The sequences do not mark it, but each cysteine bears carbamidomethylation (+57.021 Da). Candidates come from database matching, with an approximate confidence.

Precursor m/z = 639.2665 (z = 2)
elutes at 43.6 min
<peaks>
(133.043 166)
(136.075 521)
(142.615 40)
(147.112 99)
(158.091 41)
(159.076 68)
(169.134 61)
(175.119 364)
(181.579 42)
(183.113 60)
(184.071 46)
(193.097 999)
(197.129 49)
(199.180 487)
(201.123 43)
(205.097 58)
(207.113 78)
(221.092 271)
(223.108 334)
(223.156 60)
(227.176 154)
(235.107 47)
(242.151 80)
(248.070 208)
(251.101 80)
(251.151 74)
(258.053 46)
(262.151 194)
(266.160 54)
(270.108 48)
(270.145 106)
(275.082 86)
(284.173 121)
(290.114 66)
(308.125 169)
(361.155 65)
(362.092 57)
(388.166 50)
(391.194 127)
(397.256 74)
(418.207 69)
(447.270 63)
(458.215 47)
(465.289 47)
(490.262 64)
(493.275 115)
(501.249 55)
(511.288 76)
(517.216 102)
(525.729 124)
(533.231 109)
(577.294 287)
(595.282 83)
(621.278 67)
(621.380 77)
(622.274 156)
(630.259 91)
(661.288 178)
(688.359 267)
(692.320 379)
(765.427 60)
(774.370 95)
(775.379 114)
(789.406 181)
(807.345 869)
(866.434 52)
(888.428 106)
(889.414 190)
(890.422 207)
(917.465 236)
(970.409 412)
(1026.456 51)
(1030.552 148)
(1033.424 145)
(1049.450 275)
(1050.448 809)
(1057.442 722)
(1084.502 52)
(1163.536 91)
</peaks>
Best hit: GYSYDDSVESR
Probability correct: 0.99
Alternatives: none close
Chemical formula: C53H76N14O23
Precursor mass error: -1.8 ppm
Bonds covered: 9 of 10
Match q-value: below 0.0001
Fragment assignments:
193.10	a2
807.35	y7
1057.44	y9
136.08	immonium Y
970.41	y8
692.32	y6
175.12	y1
223.11	YS-CO internal
577.29	y5
221.09	b2
262.15	y2
308.13	b3
391.19	y3
630.26	parent-H2O²⁺
251.10	YS internal
290.11	b3-H2O
490.26	y4
158.09	y1-NH3

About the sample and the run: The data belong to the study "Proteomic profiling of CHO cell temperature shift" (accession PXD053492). Sampled organism(s): Cricetulus griseus. Digestion of the proteins employed trypsin. Instrument = Orbitrap Eclipse; fragmentation = HCD.